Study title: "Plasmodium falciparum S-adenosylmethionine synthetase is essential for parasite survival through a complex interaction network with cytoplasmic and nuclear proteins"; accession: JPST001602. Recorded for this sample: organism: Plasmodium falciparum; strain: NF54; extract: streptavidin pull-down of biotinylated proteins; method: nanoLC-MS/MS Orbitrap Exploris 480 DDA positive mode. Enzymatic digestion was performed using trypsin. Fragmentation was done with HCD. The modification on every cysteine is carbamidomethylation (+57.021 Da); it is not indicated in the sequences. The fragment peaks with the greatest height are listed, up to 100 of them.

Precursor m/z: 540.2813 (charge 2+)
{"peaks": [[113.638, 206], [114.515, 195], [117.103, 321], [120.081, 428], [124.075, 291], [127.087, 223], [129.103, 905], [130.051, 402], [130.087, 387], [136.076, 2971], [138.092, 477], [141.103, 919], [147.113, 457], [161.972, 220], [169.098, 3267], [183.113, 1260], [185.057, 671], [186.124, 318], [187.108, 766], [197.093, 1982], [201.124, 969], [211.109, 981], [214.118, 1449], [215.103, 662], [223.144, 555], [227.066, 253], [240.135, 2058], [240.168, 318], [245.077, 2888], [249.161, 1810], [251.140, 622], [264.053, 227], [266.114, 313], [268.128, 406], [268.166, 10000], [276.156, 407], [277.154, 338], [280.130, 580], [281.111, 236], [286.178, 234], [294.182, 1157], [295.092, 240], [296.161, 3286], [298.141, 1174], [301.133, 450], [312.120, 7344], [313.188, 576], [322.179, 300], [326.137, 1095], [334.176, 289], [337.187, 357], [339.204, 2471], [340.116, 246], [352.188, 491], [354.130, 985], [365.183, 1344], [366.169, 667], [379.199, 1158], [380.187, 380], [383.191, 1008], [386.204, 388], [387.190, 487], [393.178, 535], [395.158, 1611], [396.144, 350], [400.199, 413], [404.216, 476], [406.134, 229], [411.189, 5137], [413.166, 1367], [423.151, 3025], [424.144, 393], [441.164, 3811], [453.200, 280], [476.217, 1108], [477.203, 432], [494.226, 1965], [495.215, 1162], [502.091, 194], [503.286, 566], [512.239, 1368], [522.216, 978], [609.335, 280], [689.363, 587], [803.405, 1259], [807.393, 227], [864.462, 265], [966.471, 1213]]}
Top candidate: IYNWVQEK (prob. 0.90)
Elemental formula: C51H74N12O14; Theoretical neutral mass: 1078.5447 Da; Matched intensity: 13%; Backbone bonds with an ion: 7 of 7; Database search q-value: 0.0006; Observed mass: 1078.548 Da; Order not shown by the fragments: none
Annotated peaks: 129.103: y1-H2O, 130.087: y1-NH3, 136.076: immonium Y, 147.113: y1, 249.161: a2, 276.156: y2, 277.154: b2, 386.204: y3-H2O, 387.190: y3-NH3, 404.216: y3, 503.286: y4, 689.363: y5, 803.405: y6, 966.471: y7